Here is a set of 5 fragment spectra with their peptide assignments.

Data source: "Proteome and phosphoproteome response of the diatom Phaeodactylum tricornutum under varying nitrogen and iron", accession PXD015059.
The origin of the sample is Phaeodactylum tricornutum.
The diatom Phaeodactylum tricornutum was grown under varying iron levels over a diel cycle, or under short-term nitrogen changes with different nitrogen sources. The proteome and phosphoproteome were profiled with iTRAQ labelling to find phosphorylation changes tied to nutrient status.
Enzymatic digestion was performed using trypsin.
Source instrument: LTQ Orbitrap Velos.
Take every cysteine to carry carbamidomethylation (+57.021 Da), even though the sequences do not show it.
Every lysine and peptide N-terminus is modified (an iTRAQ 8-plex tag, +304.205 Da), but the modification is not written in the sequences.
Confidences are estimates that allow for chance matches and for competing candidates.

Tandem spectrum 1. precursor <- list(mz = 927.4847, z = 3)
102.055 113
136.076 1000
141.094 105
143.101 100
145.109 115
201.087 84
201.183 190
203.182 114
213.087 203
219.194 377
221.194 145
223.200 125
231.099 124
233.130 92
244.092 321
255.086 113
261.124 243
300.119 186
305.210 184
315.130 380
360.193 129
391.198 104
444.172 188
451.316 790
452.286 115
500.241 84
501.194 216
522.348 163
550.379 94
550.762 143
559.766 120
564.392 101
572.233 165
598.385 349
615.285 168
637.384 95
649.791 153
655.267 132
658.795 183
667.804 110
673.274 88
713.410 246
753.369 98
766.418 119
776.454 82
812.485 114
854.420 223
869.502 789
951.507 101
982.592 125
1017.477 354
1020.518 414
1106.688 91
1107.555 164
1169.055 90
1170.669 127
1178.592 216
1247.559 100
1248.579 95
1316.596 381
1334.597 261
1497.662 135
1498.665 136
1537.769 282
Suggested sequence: FADDTYTESYISTIGVDFK
Assignment confidence: probable
Modifications: only the fixed ones
Molecular formula: C113[13C]14H190N26[15N]2O41
Theoretical neutral mass: 2779.4054 Da
Mass error: +9.7 ppm
Precursor neutral mass: 2779.432 Da
Fragment matches: {"E immonium": 102.06, "Y immonium": 136.08, "TE-H2O internal": 213.09, "TE internal": 231.10, "tag ion": 305.21, "y1": 451.32, "b1": 452.29, "y2": 598.39, "y3": 713.41, "b4": 753.37, "y4": 812.49, "b5": 854.42, "y5": 869.50, "y6": 982.59, "b6": 1017.48, "y8": 1170.67, "b8": 1247.56, "b9-H2O": 1316.60, "b9": 1334.60, "b10": 1497.66, "b10 isotope": 1498.67}

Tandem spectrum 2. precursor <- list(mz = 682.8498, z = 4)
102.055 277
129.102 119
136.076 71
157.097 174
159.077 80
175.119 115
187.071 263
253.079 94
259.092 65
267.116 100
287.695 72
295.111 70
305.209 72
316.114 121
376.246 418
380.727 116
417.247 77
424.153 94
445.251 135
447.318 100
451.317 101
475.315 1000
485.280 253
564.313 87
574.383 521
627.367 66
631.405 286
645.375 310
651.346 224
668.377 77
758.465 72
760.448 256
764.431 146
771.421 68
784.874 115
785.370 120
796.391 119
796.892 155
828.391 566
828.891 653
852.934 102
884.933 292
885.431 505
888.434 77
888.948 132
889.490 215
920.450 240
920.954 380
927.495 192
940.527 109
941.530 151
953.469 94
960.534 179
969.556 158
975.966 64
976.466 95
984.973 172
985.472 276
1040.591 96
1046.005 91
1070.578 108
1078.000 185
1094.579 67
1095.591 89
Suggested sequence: AVVGEEALSM[Oxidation]EDHLYLSFLER
Assignment confidence: secure
Modifications: oxidation on M10
Molecular formula: C114[13C]7H190N29[15N]O39S
Theoretical neutral mass: 2727.3732 Da
Mass error: -1.2 ppm
Precursor neutral mass: 2727.370 Da
Fragment matches: {"E immonium": 102.06, "VG-CO internal": 129.10, "Y immonium": 136.08, "VG internal": 157.10, "GE-CO internal": 159.08, "y1": 175.12, "GE internal": 187.07, "EE internal": 259.09, "GEE internal": 316.11, "b1": 376.25, "y3": 417.25, "a2": 447.32, "b2": 475.32, "y4": 564.31, "b3": 574.38, "b4": 631.41, "y5": 651.35, "b5": 760.45, "y6": 764.43, "y12²⁺": 784.87, "y12²⁺ isotope": 785.37, "y13-CH4SO²⁺": 796.39, "y13-CH4SO²⁺ isotope": 796.89, "y13²⁺": 828.39, "y13²⁺ isotope": 828.89, "y14-CH4SO²⁺": 852.93, "y14²⁺": 884.93, "y14²⁺ isotope": 885.43, "b6": 889.49, "y15²⁺": 920.45, "y15²⁺ isotope": 920.95, "y7": 927.50, "b7": 960.53, "y16-H2O²⁺": 975.97, "y16-NH3²⁺": 976.47, "y16²⁺": 984.97, "y16²⁺ isotope": 985.47, "y8": 1040.59, "y18-CH4SO²⁺": 1046.01, "y18²⁺": 1078.00}

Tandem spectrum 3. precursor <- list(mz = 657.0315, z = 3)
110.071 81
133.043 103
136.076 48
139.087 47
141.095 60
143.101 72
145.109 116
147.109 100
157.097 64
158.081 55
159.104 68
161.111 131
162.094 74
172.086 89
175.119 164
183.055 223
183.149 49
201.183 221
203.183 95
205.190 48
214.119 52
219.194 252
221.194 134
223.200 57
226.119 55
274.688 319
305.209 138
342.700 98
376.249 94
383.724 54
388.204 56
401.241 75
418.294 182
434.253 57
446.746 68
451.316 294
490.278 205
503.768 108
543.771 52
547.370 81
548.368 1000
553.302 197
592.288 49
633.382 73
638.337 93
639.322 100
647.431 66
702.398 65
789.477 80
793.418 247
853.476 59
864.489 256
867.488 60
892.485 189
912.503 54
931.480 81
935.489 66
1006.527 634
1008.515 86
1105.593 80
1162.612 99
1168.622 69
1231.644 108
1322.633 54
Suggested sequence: LGGTCVNVGCVPK
Assignment confidence: secure
Modifications: only the fixed ones
Molecular formula: C70[13C]14H145N23[15N]2O24S2
Theoretical neutral mass: 1968.0746 Da
Mass error: -1.0 ppm
Precursor neutral mass: 1968.073 Da
Fragment matches: {"C(cam) immonium": 133.04, "VG internal": 157.10, "VN internal": 214.12, "y2²⁺": 274.69, "tag ion": 305.21, "b1": 418.29, "y1": 451.32, "y2": 548.37, "b4": 633.38, "y3": 647.43, "b5": 793.42, "y5": 864.49, "b6": 892.49, "b7": 1006.53, "b8": 1105.59, "b9": 1162.61, "b10": 1322.63}

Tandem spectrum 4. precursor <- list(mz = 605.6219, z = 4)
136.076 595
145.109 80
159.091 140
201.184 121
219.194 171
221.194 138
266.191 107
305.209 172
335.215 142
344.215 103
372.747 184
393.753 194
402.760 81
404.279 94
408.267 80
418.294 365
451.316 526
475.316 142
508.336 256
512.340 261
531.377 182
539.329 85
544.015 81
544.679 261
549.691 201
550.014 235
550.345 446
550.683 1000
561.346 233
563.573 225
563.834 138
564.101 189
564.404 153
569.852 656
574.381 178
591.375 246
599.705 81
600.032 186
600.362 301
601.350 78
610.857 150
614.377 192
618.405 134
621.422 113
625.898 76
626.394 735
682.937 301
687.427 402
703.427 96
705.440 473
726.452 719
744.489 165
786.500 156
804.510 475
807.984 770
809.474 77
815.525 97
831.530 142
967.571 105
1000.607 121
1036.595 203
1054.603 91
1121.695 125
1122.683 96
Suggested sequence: VAVLGAAGGIGQPLSM[Oxidation]LLK
Assignment confidence: probable
Modifications: oxidation on M16
Molecular formula: C95[13C]14H191N27[15N]2O29S
Theoretical neutral mass: 2418.4494 Da
Mass error: +3.8 ppm
Precursor neutral mass: 2418.458 Da
Fragment matches: {"tag ion": 305.21, "b1": 404.28, "y1": 451.32, "b2": 475.32, "y7²⁺": 561.35, "y2": 564.40, "b3": 574.38, "b5": 744.49, "b6": 815.53, "b9": 1000.61, "y7": 1121.70}

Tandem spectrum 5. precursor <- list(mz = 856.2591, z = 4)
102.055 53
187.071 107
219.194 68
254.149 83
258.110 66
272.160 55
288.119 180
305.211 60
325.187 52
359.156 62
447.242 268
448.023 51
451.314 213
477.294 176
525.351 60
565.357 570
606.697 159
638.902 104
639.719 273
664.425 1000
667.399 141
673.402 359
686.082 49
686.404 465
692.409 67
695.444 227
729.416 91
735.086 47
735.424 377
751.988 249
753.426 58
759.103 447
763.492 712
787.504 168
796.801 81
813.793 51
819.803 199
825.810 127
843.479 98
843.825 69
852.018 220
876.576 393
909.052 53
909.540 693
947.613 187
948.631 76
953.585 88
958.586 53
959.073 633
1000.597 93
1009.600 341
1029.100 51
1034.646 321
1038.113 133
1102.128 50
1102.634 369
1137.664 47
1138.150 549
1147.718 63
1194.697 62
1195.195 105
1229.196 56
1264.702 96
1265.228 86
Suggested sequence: TKDPLLIIAEDVTGEALSALVVNK
Assignment confidence: secure
Modifications: only the fixed ones
Molecular formula: C133[13C]21H265N36[15N]3O46
Theoretical neutral mass: 3421.0212 Da
Mass error: -4.0 ppm
Precursor neutral mass: 3421.007 Da
Fragment matches: {"E immonium": 102.06, "GE internal": 187.07, "ALS-H2O internal": 254.15, "ALS internal": 272.16, "TGE internal": 288.12, "tag ion": 305.21, "TGEA internal": 359.16, "y1": 451.31, "b3²⁺": 477.29, "y2": 565.36, "b6²⁺": 638.90, "y3": 664.43, "b7²⁺": 695.44, "b8²⁺": 751.99, "y4": 763.49, "b9²⁺": 787.50, "b10²⁺": 852.02, "y5": 876.58, "b11²⁺": 909.54, "y6": 947.61, "b3": 953.59, "b12²⁺": 959.07, "b13-H2O²⁺": 1000.60, "b13²⁺": 1009.60, "b14-H2O²⁺": 1029.10, "y7": 1034.65, "b14²⁺": 1038.11, "b15²⁺": 1102.63, "b16²⁺": 1138.15, "y8": 1147.72, "b17²⁺": 1194.70, "b17²⁺ isotope": 1195.20, "b18-H2O²⁺": 1229.20, "b19-H2O²⁺": 1264.70}